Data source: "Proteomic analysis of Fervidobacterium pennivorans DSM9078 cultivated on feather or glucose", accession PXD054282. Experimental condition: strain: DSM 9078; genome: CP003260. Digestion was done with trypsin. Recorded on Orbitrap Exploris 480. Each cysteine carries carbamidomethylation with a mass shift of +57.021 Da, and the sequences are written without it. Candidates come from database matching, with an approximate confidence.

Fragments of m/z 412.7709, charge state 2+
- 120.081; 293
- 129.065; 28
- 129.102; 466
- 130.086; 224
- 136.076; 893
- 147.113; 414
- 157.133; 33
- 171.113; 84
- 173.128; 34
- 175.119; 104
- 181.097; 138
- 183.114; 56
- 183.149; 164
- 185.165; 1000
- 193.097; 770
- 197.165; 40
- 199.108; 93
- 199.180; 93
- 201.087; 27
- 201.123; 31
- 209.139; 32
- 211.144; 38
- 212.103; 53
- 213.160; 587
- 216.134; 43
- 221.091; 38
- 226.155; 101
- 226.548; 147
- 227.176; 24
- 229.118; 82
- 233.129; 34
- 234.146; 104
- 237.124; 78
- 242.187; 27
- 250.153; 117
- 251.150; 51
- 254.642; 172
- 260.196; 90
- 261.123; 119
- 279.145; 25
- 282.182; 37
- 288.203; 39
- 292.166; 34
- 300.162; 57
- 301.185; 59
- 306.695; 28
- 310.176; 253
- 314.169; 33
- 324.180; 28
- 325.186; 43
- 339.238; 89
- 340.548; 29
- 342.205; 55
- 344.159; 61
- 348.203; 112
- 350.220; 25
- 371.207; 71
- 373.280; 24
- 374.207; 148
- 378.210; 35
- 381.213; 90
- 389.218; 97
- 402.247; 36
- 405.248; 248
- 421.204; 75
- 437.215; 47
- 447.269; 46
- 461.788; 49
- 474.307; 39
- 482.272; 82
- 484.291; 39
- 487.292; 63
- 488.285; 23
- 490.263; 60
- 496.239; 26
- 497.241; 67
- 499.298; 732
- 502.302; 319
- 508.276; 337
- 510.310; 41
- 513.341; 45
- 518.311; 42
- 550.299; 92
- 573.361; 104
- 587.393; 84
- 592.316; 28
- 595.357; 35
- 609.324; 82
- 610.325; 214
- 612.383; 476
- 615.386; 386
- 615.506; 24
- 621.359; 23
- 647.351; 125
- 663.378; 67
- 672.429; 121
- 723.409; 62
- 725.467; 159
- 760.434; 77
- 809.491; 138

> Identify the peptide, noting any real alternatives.
- VLLPNIR [0.99]

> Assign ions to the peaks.
175.119 [y1], 185.165 [a2], 213.160 [b2], 250.153 [y4++], 288.203 [y2], 306.695 [y5++], 325.186 [int(LPN)], 402.247 [y3], 482.272 [y4-NH3], 499.298 [y4], 595.357 [y5-NH3], 612.383 [y5], 725.467 [y6]
Probable second peptide in the scan: KPYILLPTYK, charge 3, m/z 412.58; its peaks: 147.113 [y1], 226.155 [b2], 310.176 [y2], 389.218 [b3], 502.302 [b4], 508.276 [y4], 615.386 [b5], 621.359 [y5]